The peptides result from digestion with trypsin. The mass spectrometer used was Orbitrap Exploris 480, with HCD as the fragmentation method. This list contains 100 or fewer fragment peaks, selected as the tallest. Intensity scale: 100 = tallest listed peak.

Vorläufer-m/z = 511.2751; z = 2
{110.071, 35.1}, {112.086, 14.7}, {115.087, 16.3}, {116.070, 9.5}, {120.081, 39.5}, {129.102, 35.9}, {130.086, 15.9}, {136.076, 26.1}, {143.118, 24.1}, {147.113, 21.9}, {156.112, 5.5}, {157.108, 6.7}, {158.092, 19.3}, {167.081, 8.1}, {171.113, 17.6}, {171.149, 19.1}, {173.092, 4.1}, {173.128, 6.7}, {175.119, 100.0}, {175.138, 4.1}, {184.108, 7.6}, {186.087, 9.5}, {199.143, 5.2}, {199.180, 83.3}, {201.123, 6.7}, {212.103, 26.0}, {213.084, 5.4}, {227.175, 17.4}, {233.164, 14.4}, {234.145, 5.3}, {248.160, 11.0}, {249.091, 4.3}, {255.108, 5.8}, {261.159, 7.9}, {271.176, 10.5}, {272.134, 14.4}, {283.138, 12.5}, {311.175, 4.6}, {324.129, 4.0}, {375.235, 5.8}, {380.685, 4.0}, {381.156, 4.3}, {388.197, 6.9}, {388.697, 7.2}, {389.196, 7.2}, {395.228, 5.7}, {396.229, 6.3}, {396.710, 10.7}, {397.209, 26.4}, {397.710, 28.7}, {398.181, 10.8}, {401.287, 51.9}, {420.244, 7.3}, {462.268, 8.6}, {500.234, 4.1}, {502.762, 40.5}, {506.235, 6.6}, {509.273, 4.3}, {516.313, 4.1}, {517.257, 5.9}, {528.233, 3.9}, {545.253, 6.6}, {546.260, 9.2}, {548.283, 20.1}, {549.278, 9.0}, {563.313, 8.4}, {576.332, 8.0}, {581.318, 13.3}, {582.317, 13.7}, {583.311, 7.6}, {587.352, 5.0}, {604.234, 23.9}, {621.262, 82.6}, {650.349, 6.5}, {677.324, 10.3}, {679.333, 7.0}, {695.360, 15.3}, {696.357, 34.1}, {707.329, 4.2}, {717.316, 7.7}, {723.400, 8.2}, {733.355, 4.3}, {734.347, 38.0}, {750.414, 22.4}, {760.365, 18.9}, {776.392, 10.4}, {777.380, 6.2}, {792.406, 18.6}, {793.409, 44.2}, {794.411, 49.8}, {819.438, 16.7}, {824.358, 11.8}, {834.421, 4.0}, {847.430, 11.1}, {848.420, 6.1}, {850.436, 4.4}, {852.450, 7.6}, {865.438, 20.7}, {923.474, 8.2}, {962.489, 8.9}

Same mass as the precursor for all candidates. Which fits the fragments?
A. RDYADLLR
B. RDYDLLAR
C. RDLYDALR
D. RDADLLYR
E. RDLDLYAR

The peptide is RDYADLLR (A). Ion matches (b and y): 11 for A, 8 for B, 7 for C, 5 for D and 7 for E.

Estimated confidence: 0.99
What each peak is: y_1 +R (175.119); y_3 +LL (401.287); y_4 +D (516.313); y_5 +A (587.352); y_6 +Y (750.414); y_7 +D (865.438); b_2 +RD (272.134); b_4 +YA (506.235); b_5 +D (621.262); b_6 +L (734.347); b_7 +L (847.430); y_1-H2O (157.108); y_1-NH3 (158.092); y_2-NH3 (271.176); y_7-NH3 (848.420); b_2-NH3 (255.108); b_5-NH3 (604.234); b_6-NH3 (717.316); a_7 (819.438); prec-NH3++ (502.762); imm R-NH3 (112.086); imm Y (136.076)
Likely also present: VAEFGVSVSK (2+), giving y_1 (147.113); b_2 (171.113); y_2 (234.145); y_4 (420.244); y_6 (576.332); y_7 (723.400); y_8 (852.450)